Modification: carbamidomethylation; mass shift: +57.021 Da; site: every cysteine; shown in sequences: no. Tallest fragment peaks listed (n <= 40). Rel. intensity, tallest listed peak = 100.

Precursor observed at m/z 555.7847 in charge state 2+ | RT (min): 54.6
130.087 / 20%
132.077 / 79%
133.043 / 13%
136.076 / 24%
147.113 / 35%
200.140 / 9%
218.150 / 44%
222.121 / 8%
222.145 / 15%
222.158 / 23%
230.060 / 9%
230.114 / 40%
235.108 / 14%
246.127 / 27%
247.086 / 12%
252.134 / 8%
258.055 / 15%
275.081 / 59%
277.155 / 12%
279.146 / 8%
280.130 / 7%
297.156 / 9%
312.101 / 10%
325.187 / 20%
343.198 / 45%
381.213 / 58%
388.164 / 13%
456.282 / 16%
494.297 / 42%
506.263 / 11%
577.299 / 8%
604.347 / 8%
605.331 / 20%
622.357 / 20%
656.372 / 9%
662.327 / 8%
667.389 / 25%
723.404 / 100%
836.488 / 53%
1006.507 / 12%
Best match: NCLTQLYAK
P(correct): 99%
Modified residues: only the fixed ones
Elemental formula: C48H79N13O15S
Calculated monoisotopic mass: 1109.5539 Da
Precursor mass error: +0.8 ppm
Intensity explained: 72%
Cleavages seen: 7 of 8
Order not shown by the fragments: N1-C2
Ion assignments:
130.087	y1-NH3
133.043	imm C(cam)
136.076	imm Y
147.113	y1
200.140	y2-H2O
218.150	y2
230.114	int. TQ
235.108	int. YA
247.086	a2
258.055	b2-NH3
275.081	b2
277.155	int. LY
325.187	int. LTQ-H2O
343.198	int. LTQ
381.213	y3
388.164	b3
456.282	int. LTQL
494.297	y4
506.263	int. TQLY
605.331	y5-NH3
622.357	y5
723.404	y6
836.488	y7

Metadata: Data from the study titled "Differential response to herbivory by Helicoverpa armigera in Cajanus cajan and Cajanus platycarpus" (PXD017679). The biological source of the sample is Cajanus cajan. Leaf protein extraction, FASP digestion with trypsin, C18 stage-tip cleanup, LC-MS/MS on Q Exactive HF. The sample: material: leaf. For digestion, trypsin was used. The measurements were made on Q Exactive HF.